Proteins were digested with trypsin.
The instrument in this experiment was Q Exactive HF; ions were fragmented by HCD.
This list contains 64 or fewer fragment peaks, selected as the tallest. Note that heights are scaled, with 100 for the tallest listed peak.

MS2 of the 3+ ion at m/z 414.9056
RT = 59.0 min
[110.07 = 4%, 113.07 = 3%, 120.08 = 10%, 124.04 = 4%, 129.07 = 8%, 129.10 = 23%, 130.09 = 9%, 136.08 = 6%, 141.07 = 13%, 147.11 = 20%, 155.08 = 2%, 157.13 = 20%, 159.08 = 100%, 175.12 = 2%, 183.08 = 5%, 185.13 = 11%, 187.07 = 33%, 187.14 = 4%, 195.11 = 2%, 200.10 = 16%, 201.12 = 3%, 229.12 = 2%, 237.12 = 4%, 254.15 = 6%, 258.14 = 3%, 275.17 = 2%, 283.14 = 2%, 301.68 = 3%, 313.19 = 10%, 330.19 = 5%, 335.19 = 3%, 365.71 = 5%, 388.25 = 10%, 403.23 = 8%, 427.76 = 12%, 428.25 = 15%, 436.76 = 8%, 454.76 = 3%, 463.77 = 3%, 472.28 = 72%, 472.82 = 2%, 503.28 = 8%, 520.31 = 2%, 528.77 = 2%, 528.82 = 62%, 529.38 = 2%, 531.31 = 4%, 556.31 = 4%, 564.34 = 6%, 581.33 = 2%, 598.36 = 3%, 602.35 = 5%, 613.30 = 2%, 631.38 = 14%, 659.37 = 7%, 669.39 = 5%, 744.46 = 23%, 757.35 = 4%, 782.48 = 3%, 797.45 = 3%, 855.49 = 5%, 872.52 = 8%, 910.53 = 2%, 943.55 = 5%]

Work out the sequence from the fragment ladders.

Precursor m/z 414.9056, charge 3+, neutral mass 1241.695 Da.

y ladder, starting at 19.018 for water plus a proton, read from the C-terminus:
y1 147.11: +128.09 = K
y2 275.17: +128.06 = Q
y3 388.25: +113.08 = L/I
y4 503.28: +115.03 = D
y5 631.38: +128.10 = K
y6 744.46: +113.08 = L/I
y7 872.52: +128.06 = Q
y8 943.55: +71.03 = A
From the end of the y ladder to the whole peptide (MH+): 299.15 = tentatively L/I + W, order unknown

So far the sequence reads [299.15 Da]AQLKDLQK, with masses in place of the unread parts. L is written for L/I.

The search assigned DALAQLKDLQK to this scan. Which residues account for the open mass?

Gap 299.15 -> DAL (299.148)
Total: 1241.698 Da calculated, 1241.695 Da from the precursor.

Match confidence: very strong, 99%
Labelled peaks:
129.10  y1-H2O
130.09  y1-NH3
147.11  y1
157.13  int AL-CO
159.08  a2
185.13  int AL
187.07  b2
200.10  int AQ
201.12  int DL-CO
229.12  int DL
258.14  y2-NH3
275.17  y2
313.19  int LAQ
388.25  y3
427.76  y7-H2O++
428.25  y7-NH3++
436.76  y7++
463.77  y8-NH3++
472.28  y8++
503.28  y4
520.31  y9-NH3++
528.82  y9++
564.34  y10++
631.38  y5
744.46  y6
855.49  y7-NH3
872.52  y7
943.55  y8